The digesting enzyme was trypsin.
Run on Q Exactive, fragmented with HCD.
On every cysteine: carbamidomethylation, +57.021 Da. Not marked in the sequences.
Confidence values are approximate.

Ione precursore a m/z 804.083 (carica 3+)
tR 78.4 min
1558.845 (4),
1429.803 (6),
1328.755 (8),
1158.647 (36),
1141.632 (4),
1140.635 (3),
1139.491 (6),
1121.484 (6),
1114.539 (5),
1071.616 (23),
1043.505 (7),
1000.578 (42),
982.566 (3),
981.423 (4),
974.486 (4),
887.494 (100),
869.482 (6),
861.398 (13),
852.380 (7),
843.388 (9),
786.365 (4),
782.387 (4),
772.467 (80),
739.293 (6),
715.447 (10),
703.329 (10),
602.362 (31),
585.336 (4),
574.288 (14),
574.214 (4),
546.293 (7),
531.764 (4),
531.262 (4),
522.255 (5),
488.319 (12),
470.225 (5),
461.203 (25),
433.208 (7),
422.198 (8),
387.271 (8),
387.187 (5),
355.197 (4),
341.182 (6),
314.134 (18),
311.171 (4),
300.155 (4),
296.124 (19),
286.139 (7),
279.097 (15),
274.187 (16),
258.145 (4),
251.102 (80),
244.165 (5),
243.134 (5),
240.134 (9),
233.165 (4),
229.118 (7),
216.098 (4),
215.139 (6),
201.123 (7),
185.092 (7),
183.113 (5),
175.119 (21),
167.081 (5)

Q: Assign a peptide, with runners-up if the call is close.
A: DYPSEFIQ(deam)TGISAIDGLNTLVR [probable]

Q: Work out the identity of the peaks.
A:
167.081 int PS-H2O
175.119 y1
183.113 int IS-H2O
185.092 int PS
201.123 int IS
215.139 int TL
216.098 int NT
229.118 int ID
240.134 int GIS-H2O
243.134 int IQ(deam)
251.102 a2
258.145 int GIS
274.187 y2
279.097 b2
286.139 int IDG
296.124 int PSE-H2O
300.155 int AID
314.134 int PSE
387.187 int SAID
387.271 y3
461.203 int PSEF
488.319 y4
574.214 b5-H2O
574.288 int PSEFI
585.336 y5-NH3
602.362 y5
703.329 int PSEFIQ(deam)
715.447 y6
739.293 b6
772.467 y7
852.380 b7
869.482 y8-H2O
887.494 y8
981.423 b8
982.566 y9-H2O
1000.578 y9
1071.616 y10
1121.484 b10-H2O
1139.491 b10
1140.635 y11-H2O
1141.632 y11-H2O isotope
1158.647 y11
1328.755 y13
1429.803 y14
1558.845 y15

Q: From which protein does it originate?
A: V-type ATP synthase beta chain (atpB, L7VP93, Thermoclostridium stercorarium), residues 122 to 143 (not unique: other genes encoding it, 1).

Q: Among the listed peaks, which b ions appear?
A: b2, b6, b7, b8 and b10.

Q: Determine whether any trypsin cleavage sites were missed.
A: No missed sites.